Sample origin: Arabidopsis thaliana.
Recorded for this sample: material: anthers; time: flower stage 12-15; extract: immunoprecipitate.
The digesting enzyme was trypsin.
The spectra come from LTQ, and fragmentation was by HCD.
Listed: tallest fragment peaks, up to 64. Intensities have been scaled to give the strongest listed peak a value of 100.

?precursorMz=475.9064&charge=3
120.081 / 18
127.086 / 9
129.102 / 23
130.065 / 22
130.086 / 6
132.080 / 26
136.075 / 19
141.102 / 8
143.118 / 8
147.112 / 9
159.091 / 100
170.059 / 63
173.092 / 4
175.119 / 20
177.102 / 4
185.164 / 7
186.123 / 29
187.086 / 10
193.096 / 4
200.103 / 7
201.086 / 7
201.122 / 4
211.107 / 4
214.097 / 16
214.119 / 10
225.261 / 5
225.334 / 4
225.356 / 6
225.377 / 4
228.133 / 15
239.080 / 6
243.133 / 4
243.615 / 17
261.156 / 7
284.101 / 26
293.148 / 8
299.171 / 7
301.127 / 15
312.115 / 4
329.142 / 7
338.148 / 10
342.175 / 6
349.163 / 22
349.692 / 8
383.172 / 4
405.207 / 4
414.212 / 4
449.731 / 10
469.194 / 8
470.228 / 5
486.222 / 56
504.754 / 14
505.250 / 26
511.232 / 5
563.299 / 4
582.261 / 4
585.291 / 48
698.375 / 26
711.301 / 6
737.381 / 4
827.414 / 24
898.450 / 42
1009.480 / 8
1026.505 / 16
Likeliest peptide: WNVQAEIVHC(pam)R [90%]
PTMs: propionamide on C10; Molecular formula: C62H96N20O17S; Mass error: -0.7 ppm; Precursor neutral mass: 1424.697 Da; Order not fixed by the main ion series: W1-N2
Labelled peaks: Imm-W 159.091, internal AE-CO 173.092, y1 175.119, internal NV-CO 186.123, internal QA 200.103, internal AE 201.086, internal NV 214.119, internal VQ 228.133, internal EI 243.133, y3^2 243.615, b2-NH3 284.101, y4^2 293.148, internal VQA 299.171, b2 301.127, internal QAE 329.142, internal NVQ 342.175, y2 349.163, y5^2 349.692, b3-NH3 383.172, y6-H2O^2 405.207, y6^2 414.212, y7^2 449.731, y3-NH3 469.194, prec-NH3^3 470.228, y3 486.222, y8-H2O^2 504.754, y8-NH3^2 505.250, b4-NH3 511.232, y9^2 563.299, b5-NH3 582.261, y4 585.291, y5 698.375, b6-NH3 711.301, y6 827.414, y7 898.450, y8-NH3 1009.480, y8 1026.505